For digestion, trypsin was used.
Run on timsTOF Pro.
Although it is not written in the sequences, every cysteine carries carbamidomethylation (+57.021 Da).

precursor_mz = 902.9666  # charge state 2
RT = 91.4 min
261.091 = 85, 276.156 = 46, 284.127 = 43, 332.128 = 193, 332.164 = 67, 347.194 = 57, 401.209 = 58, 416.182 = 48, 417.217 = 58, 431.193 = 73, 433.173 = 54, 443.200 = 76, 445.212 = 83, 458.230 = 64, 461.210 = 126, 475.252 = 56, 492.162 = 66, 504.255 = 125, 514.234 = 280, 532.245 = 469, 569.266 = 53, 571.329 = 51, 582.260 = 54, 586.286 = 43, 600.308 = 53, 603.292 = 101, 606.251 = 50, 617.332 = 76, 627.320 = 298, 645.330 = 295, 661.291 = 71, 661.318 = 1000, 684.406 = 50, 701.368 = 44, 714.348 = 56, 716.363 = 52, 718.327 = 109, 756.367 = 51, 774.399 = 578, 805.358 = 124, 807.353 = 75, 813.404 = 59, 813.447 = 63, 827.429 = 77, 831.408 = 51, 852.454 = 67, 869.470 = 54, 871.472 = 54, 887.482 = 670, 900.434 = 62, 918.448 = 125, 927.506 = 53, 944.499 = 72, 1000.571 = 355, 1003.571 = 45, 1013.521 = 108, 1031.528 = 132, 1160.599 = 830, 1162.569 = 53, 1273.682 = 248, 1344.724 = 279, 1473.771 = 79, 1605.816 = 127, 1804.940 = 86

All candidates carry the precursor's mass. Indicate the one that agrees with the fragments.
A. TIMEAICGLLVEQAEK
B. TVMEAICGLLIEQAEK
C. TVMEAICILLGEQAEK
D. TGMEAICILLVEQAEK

Pick C, TVMEAICILLGEQAEK. Matches (b and y ions) = 4 for A, 14 for B, 19 for C and 5 for D.

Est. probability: 0.99
Matched peaks: 261.091 (int(ME)) | 276.156 (y2) | 332.128 (int(MEA)) | 332.164 (b3) | 347.194 (y3) | 443.200 (b4-H2O) | 445.212 (int(MEAI)) | 458.230 (y4-NH3) | 461.210 (b4) | 475.252 (y4) | 514.234 (b5-H2O) | 532.245 (b5) | 586.286 (y5-H2O) | 617.332 (a6) | 627.320 (b6-H2O) | 645.330 (b6) | 661.318 (y6) | 774.399 (y7) | 805.358 (b7) | 852.454 (y15^2) | 869.470 (y8-H2O) | 887.482 (y8) | 900.434 (b8-H2O) | 918.448 (b8) | 1000.571 (y9) | 1013.521 (b9-H2O) | 1031.528 (b9) | 1160.599 (y10) | 1273.682 (y11) | 1344.724 (y12) | 1473.771 (y13)